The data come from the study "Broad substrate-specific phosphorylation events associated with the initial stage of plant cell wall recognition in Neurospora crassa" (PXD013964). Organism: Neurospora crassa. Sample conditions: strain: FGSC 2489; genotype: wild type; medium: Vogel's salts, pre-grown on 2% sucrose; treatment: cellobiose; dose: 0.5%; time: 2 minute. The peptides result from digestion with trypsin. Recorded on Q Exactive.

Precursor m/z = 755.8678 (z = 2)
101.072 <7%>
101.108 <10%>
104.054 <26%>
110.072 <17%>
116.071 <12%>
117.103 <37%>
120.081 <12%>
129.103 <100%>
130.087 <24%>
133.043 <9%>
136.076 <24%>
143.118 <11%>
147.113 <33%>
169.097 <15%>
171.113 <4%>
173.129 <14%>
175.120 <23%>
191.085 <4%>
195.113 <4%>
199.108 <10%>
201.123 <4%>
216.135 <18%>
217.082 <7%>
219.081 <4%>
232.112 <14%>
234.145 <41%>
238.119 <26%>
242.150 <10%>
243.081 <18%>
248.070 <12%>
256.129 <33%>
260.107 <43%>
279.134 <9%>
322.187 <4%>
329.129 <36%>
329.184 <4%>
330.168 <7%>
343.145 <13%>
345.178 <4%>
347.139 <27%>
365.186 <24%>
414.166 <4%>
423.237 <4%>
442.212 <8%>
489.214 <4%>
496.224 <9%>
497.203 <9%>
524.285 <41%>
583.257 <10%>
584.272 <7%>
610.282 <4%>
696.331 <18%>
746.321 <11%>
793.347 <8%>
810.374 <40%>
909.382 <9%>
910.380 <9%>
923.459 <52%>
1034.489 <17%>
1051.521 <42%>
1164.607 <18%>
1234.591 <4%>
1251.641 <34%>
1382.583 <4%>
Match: VC[Carbamidomethyl]SIQLNGDTTFR (firm, 99%)
Matched intensity: 42%
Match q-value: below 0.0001
Source protein: glucokinase (NCU00575, Q7SF75)
Position in protein: 314-326
Observed mass: 1509.721 Da
Residues whose order the peaks leave open: V1-C2, G8-D9
Annotated peaks:
175.12,y1
322.19,y2
423.24,y3
524.29,y4
696.33,y6
810.37,y7
923.46,y8
1051.52,y9
1164.61,y10
1251.64,y11
260.11,b2
347.14,b3
793.35,y7-NH3
1034.49,y9-NH3
329.13,b3-H2O
442.21,b4-H2O
232.11,a2
329.18,int(SIQ)
489.21,int(C[Carbamidomethyl]SIQ)
101.07,immonium Q
120.08,immonium F
133.04,immonium C(cam)